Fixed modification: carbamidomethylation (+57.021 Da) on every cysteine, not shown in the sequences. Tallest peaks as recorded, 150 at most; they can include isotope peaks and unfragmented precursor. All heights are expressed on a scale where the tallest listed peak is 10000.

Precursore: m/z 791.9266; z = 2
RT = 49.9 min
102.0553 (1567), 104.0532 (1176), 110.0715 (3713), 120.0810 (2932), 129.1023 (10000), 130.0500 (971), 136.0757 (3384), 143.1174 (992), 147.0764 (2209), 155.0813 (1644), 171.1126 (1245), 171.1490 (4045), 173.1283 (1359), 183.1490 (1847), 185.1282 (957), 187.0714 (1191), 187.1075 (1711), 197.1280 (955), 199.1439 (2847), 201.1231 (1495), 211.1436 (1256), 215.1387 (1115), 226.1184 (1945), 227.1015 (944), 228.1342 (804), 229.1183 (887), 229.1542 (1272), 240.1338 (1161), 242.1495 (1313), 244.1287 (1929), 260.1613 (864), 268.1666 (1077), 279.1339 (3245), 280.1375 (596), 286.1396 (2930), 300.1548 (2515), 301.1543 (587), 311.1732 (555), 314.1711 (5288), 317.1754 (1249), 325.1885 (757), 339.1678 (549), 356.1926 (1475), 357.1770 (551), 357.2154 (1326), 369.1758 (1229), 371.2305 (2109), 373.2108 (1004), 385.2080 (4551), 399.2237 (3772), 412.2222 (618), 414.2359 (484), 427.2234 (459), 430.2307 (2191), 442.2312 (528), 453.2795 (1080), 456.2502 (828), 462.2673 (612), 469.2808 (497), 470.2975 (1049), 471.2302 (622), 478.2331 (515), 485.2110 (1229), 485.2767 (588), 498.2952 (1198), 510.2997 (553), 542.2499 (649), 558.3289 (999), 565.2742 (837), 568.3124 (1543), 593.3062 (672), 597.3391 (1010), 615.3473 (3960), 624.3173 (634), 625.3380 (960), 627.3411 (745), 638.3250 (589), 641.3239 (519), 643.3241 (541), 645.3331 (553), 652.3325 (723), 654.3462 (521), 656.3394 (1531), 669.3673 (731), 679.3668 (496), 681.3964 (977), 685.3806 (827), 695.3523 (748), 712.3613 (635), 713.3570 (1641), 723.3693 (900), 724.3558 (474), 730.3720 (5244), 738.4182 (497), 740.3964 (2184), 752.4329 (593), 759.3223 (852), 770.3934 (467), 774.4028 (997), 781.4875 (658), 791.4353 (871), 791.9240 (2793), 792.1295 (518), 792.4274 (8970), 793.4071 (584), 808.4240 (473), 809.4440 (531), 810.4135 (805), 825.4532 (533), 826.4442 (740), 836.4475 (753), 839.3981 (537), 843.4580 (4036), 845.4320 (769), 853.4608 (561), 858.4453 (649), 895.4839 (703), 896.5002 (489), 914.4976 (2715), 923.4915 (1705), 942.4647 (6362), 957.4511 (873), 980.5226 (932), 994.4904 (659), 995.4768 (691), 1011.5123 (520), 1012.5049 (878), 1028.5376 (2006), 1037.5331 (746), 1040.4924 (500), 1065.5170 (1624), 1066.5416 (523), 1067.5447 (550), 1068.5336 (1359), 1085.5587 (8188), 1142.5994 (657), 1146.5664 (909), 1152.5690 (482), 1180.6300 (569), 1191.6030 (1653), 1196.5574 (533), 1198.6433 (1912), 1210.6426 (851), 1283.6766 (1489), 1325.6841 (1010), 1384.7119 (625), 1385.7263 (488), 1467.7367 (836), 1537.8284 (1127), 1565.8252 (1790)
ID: VVDALGNAIDGKGPIGS - 99%
Modified residues: none; Elemental formula: C68H115N19O24; Precursor mass error: +1.5 ppm; Matched intensity: 39%; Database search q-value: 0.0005; Source protein: ATP synthase F(1) complex subunit alpha, mitochondrial (Atp5f1a, Q03265); Protein positions: 150-166; Protein's organism: Mus musculus; Measured neutral mass: 1581.839 Da
What each peak is: 1085.5587 = y12; 314.1711 = b3; 730.3720 = y8; 385.2080 = b4; 171.1490 = a2; 843.4580 = y9; 615.3473 = y7; 399.2237 = internal VDAL; 286.1396 = internal VDA; 199.1439 = b2; 791.9240 = precursor++; 914.4976 = y10; 300.1548 = internal DAL; 430.2307 = y5; 740.3964 = b8; 1028.5376 = y11; 1198.6433 = y13; 568.3124 = b12-H2O++; 356.1926 = internal ALGN; 1068.5336 = y12-NH3; 357.2154 = a4; 242.1495 = internal ALG; 498.2952 = b5; 268.1666 = internal GPI; 470.2975 = a5; 597.3391 = y7-H2O; 373.2108 = y4; 558.3289 = y6; 723.3693 = b8-NH3; 1210.6426 = b13; 325.1885 = internal GPIG; 836.4475 = b9-NH3; 652.3325 = b7-NH3; 712.3613 = y8-H2O; 1384.7119 = y15; 412.2222 = y5-H2O; 1180.6300 = y13-H2O; 357.1770 = y8-NH3++; 1067.5447 = y12-H2O; 825.4532 = y9-H2O; 654.3462 = b14++; 1011.5123 = y11-NH3; 1385.7263 = y15 isotope; 414.2359 = internal IDGK

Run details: The sample analysed here came from Mus musculus. There was no protease digestion in this experiment. The instrument used was Q Exactive.